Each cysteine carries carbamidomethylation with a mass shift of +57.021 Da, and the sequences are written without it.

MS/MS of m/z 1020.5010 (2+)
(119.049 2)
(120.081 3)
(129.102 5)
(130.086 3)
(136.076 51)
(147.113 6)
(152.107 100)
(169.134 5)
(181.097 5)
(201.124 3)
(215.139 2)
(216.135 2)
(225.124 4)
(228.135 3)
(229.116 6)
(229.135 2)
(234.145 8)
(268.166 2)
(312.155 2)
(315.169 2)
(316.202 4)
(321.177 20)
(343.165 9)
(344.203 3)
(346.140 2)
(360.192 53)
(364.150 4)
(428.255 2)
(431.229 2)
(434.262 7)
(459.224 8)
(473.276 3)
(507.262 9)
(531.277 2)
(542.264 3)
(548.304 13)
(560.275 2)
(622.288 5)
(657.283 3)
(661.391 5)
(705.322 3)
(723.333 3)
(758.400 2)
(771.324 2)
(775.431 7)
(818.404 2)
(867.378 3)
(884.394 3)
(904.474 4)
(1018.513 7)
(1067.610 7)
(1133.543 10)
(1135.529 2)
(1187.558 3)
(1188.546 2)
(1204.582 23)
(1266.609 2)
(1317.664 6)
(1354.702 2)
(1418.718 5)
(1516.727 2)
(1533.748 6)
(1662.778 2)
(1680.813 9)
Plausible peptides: {"YK[+68.0262]FDTIADNENLNISSK": 0.99}
Chemical formula: C90H138N22O32 | Monoisotopic mass: 2038.9848 Da | Share of listed intensity explained: 65% | Backbone bonds with an ion: 15 of 16 | Measured neutral mass: 2038.987 Da | Residues whose order the peaks leave open: Y1-K2
What each peak is: 147.11 = y1, 234.15 = y2, 321.18 = y3, 434.26 = y4, 548.30 = y5, 661.39 = y6, 775.43 = y7, 904.47 = y8, 1018.51 = y9, 1133.54 = y10, 1204.58 = y11, 1317.66 = y12, 1418.72 = y13, 1533.75 = y14, 1680.81 = y15, 360.19 = b2, 507.26 = b3, 622.29 = b4, 723.33 = b5, 129.10 = y1-H2O, 130.09 = y1-NH3, 216.14 = y2-H2O, 531.28 = y5-NH3, 758.40 = y7-NH3, 1187.56 = y11-NH3, 1516.73 = y14-NH3, 343.17 = b2-NH3, 705.32 = b5-H2O, 818.40 = b6-H2O, 201.12 = IS internal, 215.14 = TI internal, 228.14 = NL internal, 315.17 = NIS internal, 346.14 = FDT-H2O internal, 364.15 = FDT internal, 459.22 = K[+68.0262]FD internal, 560.28 = K[+68.0262]FDT internal, 120.08 = imm F, 136.08 = imm Y

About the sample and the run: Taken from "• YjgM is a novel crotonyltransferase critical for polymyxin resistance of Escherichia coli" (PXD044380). Sample organism: Escherichia coli. The sample: material: whole-cell protein; genotype: wild type; extract: crotonyl-lysine peptide enrichment. Peptides were generated by digestion with trypsin. How were the spectra acquired? On Q Exactive, using HCD.